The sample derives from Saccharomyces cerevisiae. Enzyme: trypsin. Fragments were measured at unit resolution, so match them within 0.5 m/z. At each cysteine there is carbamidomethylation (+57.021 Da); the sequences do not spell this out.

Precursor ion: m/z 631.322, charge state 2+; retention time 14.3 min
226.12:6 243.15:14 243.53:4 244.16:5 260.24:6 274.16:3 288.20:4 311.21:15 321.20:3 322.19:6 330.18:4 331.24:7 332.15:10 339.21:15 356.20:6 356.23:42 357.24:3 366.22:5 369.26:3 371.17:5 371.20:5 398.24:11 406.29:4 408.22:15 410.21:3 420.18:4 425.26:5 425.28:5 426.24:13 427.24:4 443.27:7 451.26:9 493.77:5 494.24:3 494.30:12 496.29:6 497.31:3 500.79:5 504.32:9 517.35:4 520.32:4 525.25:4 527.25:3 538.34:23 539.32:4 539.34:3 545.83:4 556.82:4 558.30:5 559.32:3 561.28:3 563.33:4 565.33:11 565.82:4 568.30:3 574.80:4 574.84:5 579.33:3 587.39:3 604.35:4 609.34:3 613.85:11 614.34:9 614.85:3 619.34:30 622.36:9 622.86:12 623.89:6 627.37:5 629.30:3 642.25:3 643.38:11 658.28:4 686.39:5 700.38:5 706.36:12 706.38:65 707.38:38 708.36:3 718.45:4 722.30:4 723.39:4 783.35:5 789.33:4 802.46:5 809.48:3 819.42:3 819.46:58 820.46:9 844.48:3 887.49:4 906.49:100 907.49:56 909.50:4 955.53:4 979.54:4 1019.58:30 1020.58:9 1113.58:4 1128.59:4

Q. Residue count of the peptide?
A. 11 residues.

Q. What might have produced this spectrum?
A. NQISISDELSR, very high, 99%

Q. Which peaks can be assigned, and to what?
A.
504.32 y4
619.34 y5
706.38 y6
819.46 y7
906.49 y8
1019.58 y9
243.15 b2
356.23 b3
443.27 b4
643.38 b6
887.49 b8
802.46 y7-NH3
565.33 y10-H2O(2+)
226.12 b2-NH3
339.21 b3-NH3
425.26 b4-H2O
426.24 b4-NH3
538.34 b5-H2O
622.36 precursor-H2O(2+)
427.24 b4-NH3 iso1
707.38 y6 iso1
820.46 y7 iso1
907.49 y8 iso1
1020.58 y9 iso1

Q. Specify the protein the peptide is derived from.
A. Vacuolar protein sorting-associated protein 3 (VPS3, P23643), residues 995 to 1005.

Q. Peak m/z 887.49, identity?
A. You are looking at b8 at m/z 887.49, which corresponds to the first 8 residues (NQISISDE), charge 1+.

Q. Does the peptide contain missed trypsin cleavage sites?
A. No missed sites.